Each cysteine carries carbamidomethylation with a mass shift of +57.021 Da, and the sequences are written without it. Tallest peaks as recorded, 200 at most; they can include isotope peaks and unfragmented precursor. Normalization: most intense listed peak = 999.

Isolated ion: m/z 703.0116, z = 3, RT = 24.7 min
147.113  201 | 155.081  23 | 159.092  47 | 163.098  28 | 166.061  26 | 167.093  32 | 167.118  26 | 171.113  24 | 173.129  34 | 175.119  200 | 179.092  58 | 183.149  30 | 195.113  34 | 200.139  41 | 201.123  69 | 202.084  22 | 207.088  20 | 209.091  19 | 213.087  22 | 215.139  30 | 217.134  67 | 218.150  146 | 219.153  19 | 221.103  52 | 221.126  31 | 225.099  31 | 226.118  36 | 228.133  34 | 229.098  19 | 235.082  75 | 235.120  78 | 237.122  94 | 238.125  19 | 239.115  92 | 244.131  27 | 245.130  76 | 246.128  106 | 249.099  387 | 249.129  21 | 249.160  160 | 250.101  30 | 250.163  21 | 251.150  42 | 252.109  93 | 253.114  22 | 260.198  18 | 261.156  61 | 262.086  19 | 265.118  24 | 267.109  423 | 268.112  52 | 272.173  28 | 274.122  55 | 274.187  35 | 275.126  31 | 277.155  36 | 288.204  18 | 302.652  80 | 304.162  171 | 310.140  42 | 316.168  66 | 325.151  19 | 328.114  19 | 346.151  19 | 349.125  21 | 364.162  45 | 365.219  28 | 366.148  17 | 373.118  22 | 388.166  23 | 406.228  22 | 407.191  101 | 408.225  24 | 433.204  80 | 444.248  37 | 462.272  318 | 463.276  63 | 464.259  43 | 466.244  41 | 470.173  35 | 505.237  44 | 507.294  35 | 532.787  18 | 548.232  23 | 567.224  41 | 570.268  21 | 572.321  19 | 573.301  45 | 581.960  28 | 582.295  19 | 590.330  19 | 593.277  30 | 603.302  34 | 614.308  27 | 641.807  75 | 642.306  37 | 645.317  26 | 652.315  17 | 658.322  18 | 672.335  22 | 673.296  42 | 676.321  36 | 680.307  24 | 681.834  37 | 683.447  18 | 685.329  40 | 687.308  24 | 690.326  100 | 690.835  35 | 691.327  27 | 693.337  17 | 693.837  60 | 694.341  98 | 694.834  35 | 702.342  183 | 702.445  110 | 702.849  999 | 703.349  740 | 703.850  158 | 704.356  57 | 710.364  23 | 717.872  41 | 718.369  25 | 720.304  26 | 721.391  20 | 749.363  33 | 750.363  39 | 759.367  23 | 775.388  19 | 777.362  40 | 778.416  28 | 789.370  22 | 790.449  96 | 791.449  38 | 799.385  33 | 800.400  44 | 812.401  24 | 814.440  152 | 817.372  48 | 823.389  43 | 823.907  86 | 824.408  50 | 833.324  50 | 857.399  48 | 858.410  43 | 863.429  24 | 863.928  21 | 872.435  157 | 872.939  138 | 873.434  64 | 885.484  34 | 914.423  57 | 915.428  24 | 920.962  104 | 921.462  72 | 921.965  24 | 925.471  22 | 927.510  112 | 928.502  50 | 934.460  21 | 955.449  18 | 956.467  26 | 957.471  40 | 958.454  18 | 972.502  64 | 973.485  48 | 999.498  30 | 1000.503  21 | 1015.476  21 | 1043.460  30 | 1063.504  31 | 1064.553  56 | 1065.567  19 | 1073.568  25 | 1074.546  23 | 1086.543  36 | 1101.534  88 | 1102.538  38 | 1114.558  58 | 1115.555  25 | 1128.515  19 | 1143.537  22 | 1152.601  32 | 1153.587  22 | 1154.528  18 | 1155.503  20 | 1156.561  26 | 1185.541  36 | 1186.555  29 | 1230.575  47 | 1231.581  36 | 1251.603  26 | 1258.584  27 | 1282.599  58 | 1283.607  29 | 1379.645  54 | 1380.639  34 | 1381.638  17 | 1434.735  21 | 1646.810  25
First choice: (ac)-SHPPPDCPIHHSLQPFAK [99%]
Modifications: acetylation on the N-terminus
Formula: C95H139N27O26S
Precursor error: +1.2 ppm
Explained intensity: 33%
Bonds covered: 14 of 17
Source protein: THAP domain containing protein 4 (EmuJ_000567400, A0A068Y7V7)
Protein's organism: Echinococcus multilocularis
Residues whose order the peaks leave open: S1-H2, P8-I9, S12-L13
Annotated peaks: {"147.113": "y1", "218.150": "y2", "365.219": "y3", "462.272": "y4", "590.330": "y5", "790.449": "y7", "927.510": "y8", "464.259": "y8++", "1064.553": "y9", "532.787": "y9++", "1434.735": "y12", "717.872": "y12++", "775.388": "y13++", "1646.810": "y14", "823.907": "y14++", "872.435": "y15++", "581.960": "y15+++", "920.962": "y16++", "614.308": "y16+++", "267.109": "b2", "364.162": "b3", "673.296": "b6", "833.324": "b7", "1043.460": "b9", "823.389": "b14++", "200.139": "y2-H2O", "201.123": "y2-NH3", "573.301": "y5-NH3", "863.429": "y15-H2O++", "249.099": "b2-H2O", "346.151": "b3-H2O", "239.115": "a2", "310.140": "int PPD", "316.168": "int PFA", "373.118": "int PDC", "407.191": "int PPPD", "466.244": "int HSLQ", "470.173": "int PPDC", "567.224": "int PPPDC", "680.307": "int PPDCPI", "219.153": "y2 13C", "250.101": "b2-H2O 13C", "268.112": "b2 13C", "463.276": "y4 13C", "582.295": "y15+++ 13C", "718.369": "y12++ 13C", "791.449": "y7 13C", "824.408": "y14++ 13C", "863.928": "y15-H2O++ 13C", "872.939": "y15++ 13C", "873.434": "y15++ 13C2", "921.462": "y16++ 13C", "921.965": "y16++ 13C2"}

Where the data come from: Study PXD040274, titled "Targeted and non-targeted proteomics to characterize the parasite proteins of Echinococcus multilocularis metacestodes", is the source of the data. Sample origin: Echinococcus multilocularis. Conditions of this sample: material: metacestode vesicle tissue; method: nanoLC C18, Q Exactive, data-dependent label-free. The digestion used trypsin. MS/MS fragmentation: HCD.